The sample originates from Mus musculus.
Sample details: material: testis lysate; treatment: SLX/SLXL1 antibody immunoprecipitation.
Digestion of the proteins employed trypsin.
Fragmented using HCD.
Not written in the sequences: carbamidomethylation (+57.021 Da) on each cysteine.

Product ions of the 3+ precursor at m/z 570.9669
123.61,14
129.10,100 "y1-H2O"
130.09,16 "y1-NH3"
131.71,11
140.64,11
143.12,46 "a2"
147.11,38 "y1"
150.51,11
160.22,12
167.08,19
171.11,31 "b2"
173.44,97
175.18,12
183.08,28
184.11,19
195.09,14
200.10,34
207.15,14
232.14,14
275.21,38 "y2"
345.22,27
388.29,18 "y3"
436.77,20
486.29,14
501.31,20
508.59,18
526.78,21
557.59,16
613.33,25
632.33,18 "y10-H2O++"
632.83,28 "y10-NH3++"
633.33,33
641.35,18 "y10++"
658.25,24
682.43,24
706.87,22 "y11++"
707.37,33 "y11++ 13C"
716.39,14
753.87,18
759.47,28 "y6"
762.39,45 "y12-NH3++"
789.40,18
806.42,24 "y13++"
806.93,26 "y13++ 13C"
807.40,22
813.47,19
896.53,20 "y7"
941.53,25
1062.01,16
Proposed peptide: VAQMQEQHELEIKK
ID confidence: 99%
Alternatives: none close
Mods: none; Molecular formula: C73H123N21O24S; Organism: Mus musculus; Observed mass: 1709.879 Da; Residues whose order the peaks leave open: Q5-Q7, E9-E11